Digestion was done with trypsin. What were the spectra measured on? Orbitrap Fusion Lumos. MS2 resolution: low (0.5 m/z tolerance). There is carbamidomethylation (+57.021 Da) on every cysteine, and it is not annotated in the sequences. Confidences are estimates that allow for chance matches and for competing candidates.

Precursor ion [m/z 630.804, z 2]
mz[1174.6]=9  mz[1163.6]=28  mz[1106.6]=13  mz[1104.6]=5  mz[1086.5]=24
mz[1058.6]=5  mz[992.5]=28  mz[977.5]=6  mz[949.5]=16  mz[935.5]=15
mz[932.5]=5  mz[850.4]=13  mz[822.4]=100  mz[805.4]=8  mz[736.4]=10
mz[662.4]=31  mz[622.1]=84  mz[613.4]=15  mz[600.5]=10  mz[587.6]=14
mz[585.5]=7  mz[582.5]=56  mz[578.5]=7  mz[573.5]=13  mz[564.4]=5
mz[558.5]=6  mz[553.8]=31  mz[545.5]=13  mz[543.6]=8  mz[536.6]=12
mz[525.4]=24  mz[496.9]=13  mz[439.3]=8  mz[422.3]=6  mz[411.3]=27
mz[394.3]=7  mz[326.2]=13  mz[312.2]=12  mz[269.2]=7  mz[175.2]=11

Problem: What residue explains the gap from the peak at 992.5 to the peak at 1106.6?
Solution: It works out to 114.1, which fits asparagine (N) (residue mass 114.0).

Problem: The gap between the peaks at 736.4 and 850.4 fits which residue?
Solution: Peak-to-peak difference 114.0; matches asparagine (N), residue mass 114.0.

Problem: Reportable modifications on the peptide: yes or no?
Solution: None to report.

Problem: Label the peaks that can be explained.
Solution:
ion	m/z
y6	822.4
p-H2O²⁺	622.1
y10²⁺	582.5
y5	662.4
y9²⁺	553.8
y8	992.5
y10	1163.6
y3	411.3
y4	525.4
b10	1086.5
b9	949.5
y7	935.5
y9	1106.6
b4	326.2
b8	850.4
y8²⁺	496.9
y2	312.2
y1	175.2
b7	736.4
y6-NH3	805.4
b5	439.3
b3	269.2
y3-NH3	394.3
b5-NH3	422.3
b9-NH3	932.5
a10	1058.6

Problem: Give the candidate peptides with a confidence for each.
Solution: PGNGICHNVHR - confident, 99%

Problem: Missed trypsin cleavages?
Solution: None were missed.